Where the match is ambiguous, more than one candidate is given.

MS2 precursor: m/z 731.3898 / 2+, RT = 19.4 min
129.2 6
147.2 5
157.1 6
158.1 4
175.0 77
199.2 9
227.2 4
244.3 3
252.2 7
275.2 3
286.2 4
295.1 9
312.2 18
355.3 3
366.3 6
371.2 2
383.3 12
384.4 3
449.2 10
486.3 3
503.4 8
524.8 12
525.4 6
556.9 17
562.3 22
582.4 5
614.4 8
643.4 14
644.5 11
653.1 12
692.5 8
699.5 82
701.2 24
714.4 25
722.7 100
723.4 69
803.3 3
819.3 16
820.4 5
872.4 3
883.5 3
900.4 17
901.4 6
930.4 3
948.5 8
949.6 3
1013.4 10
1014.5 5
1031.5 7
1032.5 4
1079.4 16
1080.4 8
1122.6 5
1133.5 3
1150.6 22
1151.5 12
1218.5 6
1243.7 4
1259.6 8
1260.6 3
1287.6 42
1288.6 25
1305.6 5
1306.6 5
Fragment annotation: 175.0 y1 +R | 312.2 y2 +H | 449.2 y3 +H | 562.3 y4 +L | 819.3 y6 +QE | 948.5 y7 +E | 1079.4 y8 +M | 227.2 b2 +LL | 383.3 b3 +R | 643.4 b5 +ME | 900.4 b7 +QE | 1013.4 b8 +L | 1150.6 b9 +H | 1287.6 b10 +H | 157.1 y1-H2O | 295.1 y2-NH3 | 930.4 y7-H2O | 1218.5 y9-NH3 | 366.3 b3-NH3 | 883.5 b7-NH3 | 1133.5 b9-NH3 | 199.2 a2 | 355.3 a3 | 486.3 a4 | 872.4 a7 | 1122.6 a9 | 1259.6 a10 | 722.7 prec-H2O++ | 384.4 b3 M+1 | 820.4 y6 M+1 | 901.4 b7 M+1 | 949.6 y7 M+1 | 1014.5 b8 M+1 | 1080.4 y8 M+1 | 1151.5 b9 M+1 | 1288.6 b10 M+1
Candidate: LLRMEQELHHR, probability 99%
Modified residues: none
Calculated monoisotopic mass: 1460.7671 Da
Matched intensity: 60%
Measured neutral mass: 1460.765 Da

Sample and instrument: Proteolytic enzyme: trypsin. The peptide ions were fragmented by HCD; the mass spectrometer was Orbitrap Fusion. The fragment scans are low resolution (about ±0.5 m/z).